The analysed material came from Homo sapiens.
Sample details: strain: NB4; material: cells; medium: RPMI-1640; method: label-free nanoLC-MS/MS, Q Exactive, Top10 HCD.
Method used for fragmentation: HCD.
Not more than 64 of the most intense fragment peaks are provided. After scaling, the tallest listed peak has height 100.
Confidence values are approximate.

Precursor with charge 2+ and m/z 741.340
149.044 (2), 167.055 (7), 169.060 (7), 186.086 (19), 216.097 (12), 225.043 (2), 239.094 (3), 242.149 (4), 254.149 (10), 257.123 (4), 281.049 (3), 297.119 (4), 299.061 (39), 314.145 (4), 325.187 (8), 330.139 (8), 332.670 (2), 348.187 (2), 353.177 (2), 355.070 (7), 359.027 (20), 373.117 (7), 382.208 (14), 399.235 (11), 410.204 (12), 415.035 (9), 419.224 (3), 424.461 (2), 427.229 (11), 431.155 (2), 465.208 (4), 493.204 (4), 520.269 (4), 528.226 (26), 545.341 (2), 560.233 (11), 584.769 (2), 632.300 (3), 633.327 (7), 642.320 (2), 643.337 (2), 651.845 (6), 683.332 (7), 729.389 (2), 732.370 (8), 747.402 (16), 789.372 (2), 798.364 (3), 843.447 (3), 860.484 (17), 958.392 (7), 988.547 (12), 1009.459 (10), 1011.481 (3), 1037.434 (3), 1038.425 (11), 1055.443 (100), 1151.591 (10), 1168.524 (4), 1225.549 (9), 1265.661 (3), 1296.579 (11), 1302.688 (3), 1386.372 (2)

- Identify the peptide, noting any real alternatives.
  GQAGLPC(cam)DYTANSK
Conf.: firm, 99%

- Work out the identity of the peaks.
  y9	1055.443
y9^2	528.226
b2	186.086
b5-NH3	410.204
y12	1296.579
y9-NH3	1038.425
a5	399.235
b5	427.229
y11	1225.549
b2-NH3	169.060
y8	958.392
y6	683.332
int(PC(cam)D)	373.117
b4-NH3	297.119
b4	314.145
int(AGL)	242.149
y5	520.269
y10	1168.524
b3	257.123
y9-H2O	1037.434
y7	798.364
y4	419.224
y3	348.187
y10^2	584.769

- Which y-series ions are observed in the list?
  y3, y4, y5, y6, y7, y8, y9, y10, y11 and y12.

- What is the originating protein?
  Major centromere autoantigen B (CENPB, P07199), residues 253 to 266.

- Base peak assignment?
  m/z 1055.443 represents y9, namely the last 9 residues (PCDYTANSK), charge 1+.

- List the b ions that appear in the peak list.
  b2, b3, b4 and b5.